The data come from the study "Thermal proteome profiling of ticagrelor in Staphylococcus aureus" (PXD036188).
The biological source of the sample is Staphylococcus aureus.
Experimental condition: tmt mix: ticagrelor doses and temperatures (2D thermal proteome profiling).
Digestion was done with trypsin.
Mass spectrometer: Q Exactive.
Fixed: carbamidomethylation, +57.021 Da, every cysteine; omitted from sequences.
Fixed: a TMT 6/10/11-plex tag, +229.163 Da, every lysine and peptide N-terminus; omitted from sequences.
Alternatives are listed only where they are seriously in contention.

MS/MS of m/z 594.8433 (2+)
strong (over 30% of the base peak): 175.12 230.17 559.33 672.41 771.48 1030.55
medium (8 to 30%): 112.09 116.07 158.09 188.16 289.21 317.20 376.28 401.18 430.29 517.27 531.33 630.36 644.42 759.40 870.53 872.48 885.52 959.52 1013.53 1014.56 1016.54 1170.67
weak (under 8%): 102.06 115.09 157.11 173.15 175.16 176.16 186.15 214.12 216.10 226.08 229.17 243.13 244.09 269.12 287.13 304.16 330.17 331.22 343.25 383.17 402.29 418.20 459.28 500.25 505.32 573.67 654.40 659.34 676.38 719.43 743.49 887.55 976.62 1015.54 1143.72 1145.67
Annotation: immonium E (102.06) | immonium R-NH3 (112.09) | y1-H2O (157.11) | y1-NH3 (158.09) | y1 (175.12) | internal VN (214.12) | internal NE-CO (216.10) | internal NE-H2O (226.08) | whole tag (230.17) | internal LE (243.13) | internal NE (244.09) | y2-NH3 (287.13) | a1 (289.21) | y2 (304.16) | b1 (317.20) | y3-NH3 (401.18) | a2 (402.29) | y3 (418.20) | b2 (430.29) | y4-NH3 (500.25) | y4 (517.27) | a3 (531.33) | b3 (559.33) | y5 (630.36) | a4 (644.42) | b4-H2O (654.40) | b4 (672.41) | a5 (743.49) | y6 (759.40) | b5 (771.48) | y7 (872.48) | b6 (885.52)
Interpretation: SLEIVNER [99%]
Modifications: only the fixed ones; Explained intensity: 73%; Measured neutral mass: 1187.672 Da; Specificity: one end was not made by the enzyme; Stretches of unproven order: none